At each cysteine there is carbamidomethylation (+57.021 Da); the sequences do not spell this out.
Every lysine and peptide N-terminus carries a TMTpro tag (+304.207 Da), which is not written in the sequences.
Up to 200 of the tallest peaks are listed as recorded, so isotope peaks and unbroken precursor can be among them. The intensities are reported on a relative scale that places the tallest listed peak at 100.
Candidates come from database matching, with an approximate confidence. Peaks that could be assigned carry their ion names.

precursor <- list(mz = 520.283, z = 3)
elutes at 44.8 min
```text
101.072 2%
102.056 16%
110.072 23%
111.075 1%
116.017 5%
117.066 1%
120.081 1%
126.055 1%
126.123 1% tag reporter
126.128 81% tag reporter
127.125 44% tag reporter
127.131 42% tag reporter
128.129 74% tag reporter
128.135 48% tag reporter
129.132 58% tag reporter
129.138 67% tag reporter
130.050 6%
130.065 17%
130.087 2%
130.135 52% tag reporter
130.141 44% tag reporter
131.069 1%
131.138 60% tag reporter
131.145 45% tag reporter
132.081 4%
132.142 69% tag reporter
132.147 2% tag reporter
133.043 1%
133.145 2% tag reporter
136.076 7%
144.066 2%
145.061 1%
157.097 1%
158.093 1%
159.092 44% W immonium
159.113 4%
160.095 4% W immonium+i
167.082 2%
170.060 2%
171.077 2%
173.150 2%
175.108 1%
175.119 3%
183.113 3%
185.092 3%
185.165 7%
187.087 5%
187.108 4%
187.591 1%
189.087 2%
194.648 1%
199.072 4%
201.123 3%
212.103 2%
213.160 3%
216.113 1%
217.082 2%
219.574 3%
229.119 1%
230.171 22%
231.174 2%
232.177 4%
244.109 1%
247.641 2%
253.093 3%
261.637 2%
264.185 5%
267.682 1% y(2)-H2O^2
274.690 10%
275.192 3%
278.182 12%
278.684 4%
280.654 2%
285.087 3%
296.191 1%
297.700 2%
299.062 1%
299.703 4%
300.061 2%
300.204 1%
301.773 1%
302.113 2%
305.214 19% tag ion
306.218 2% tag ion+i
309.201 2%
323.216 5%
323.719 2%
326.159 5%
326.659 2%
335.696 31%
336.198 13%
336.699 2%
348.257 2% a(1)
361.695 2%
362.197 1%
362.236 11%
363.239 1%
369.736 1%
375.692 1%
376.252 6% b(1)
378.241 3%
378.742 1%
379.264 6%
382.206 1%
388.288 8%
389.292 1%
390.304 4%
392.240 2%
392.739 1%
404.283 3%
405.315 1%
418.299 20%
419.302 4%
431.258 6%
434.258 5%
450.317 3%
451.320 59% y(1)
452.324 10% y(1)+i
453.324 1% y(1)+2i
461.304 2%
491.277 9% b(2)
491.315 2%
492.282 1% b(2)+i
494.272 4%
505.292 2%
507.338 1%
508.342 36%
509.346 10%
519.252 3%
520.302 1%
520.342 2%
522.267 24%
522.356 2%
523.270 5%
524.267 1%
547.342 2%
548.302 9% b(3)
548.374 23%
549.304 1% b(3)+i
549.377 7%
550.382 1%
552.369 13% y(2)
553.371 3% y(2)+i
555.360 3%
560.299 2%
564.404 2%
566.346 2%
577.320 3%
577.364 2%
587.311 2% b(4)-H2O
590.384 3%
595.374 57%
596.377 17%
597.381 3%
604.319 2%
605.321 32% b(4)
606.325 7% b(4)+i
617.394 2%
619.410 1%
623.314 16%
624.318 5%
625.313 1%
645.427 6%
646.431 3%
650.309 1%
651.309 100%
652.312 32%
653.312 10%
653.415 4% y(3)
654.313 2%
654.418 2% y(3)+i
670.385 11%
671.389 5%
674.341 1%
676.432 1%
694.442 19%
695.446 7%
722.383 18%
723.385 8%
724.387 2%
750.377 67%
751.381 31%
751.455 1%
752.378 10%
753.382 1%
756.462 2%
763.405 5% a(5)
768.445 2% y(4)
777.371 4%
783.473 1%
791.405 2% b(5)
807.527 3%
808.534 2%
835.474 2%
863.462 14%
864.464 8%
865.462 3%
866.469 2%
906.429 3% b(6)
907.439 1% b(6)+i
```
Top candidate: ADGGWDTTK
Assignment confidence: secure, 99%
Modifications: only the fixed ones
Molecular formula: C56[13C]14H109N13[15N]4O22
Monoisotopic mass: 1557.8284 Da
Protein: Protein transport protein SEC13 homolog A (SEC13A, Q9SRI1)
Protein positions: 136-144
Organism: Arabidopsis thaliana
Neutral mass: 1557.827 Da
Stretches of unproven order: none
Likely also present: GCEVIVSGK/3 at m/z 519.64, with y(2) (508.342), b(2) (522.267), y(3) (595.374), b(3) (651.309), y(4) (694.442), b(4) (750.377), y(5) (807.527), b(5) (863.462)

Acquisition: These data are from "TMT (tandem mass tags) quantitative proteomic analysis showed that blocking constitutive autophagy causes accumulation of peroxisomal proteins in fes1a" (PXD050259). Material from Arabidopsis thaliana was analysed. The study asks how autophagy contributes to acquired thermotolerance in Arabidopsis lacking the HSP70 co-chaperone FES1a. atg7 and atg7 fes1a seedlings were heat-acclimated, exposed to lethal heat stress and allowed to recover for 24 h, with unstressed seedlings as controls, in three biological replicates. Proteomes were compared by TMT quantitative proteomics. Cleavage enzyme: trypsin. Spectra were acquired by HCD fragmentation; the instrument was Q Exactive HF.